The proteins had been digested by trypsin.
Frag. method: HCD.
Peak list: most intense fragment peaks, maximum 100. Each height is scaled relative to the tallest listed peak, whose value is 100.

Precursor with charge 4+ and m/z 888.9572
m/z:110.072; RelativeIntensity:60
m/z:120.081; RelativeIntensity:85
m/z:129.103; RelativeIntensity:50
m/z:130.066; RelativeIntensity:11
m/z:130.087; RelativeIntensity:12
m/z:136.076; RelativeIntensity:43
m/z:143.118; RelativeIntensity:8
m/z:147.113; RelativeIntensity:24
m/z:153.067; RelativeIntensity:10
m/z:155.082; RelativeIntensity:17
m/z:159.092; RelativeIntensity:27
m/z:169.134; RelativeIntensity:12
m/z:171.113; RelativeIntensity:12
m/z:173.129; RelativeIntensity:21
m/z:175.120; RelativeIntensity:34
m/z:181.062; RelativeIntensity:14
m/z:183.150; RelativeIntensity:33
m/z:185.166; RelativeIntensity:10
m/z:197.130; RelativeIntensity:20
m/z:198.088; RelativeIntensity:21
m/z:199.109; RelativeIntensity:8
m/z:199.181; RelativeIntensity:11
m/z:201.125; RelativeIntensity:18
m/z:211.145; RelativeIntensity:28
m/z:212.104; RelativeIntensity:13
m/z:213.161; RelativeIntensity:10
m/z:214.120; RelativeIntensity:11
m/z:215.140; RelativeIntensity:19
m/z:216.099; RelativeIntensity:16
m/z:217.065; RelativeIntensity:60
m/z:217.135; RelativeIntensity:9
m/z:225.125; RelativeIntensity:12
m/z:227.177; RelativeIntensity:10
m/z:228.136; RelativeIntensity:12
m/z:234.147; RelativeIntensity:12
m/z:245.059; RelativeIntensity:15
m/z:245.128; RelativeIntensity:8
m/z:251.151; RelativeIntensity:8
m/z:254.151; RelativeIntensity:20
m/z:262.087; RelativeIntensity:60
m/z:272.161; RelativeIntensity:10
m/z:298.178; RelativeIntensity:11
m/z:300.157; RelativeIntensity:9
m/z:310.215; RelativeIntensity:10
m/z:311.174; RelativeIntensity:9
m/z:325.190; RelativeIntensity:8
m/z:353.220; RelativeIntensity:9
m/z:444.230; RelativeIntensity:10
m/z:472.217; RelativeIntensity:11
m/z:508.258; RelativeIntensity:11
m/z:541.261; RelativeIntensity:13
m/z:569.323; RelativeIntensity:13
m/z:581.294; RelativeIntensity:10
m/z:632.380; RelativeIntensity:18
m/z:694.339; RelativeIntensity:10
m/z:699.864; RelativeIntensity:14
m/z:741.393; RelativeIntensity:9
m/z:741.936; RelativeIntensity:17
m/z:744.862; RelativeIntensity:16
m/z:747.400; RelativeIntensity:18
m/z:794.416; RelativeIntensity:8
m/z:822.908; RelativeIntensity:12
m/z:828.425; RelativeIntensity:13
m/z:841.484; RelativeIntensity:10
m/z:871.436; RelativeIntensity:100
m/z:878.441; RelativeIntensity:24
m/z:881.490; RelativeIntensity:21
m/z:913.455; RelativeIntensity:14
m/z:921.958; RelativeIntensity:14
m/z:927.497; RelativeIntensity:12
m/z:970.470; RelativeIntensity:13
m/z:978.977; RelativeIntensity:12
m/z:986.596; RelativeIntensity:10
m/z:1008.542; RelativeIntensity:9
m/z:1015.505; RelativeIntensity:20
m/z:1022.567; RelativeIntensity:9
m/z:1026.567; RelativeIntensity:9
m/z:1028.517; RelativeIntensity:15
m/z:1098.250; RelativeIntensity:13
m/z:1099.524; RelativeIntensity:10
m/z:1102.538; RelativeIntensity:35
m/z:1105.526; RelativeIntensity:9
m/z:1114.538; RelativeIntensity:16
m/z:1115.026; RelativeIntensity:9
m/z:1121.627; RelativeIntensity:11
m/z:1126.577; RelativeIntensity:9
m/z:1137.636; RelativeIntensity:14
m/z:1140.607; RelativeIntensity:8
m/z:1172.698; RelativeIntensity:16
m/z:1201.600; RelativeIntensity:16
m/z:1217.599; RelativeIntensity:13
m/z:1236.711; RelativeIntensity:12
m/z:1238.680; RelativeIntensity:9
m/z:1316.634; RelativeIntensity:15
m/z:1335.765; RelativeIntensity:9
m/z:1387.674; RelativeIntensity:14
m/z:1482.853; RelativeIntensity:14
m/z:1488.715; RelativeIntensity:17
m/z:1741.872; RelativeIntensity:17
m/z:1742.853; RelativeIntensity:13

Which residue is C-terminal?
Arginine, R.

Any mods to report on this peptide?
Yes. On the peptide: oxidation on M1.

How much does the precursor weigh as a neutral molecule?
(m/z − 1.00728) × 4 = 3551.800 Da.

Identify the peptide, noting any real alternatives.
{"M(ox)NPLVSVLHLYDVVNTPGVTADVSHMDTSAVVR": "90%"}

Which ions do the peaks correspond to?
110.07,H immonium
136.08,Y immonium
175.12,y1
198.09,b2-CH4SO
245.06,b2-NH3
254.15,int. PGV
262.09,b2
272.16,int. VTA
310.22,int. PLV
325.19,int. NPL
508.26,y9++
541.26,int. PGVTAD
581.29,y17+++
632.38,y6
694.34,y13++
699.86,b12++
744.86,y14++
747.40,y7
822.91,y16++
871.44,y17++
878.44,y8
913.46,y18-NH3++
921.96,y18++
970.47,y19-NH3++
978.98,y19++
1015.51,y9
1028.52,y20++
1102.54,y10
1201.60,y11
1316.63,y12
1387.67,y13
1488.72,y14
1741.87,y17

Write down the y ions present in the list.
y1, y6, y7, y8, y9, y10, y11, y12, y13, y14, y16, y17, y18, y19 and y20.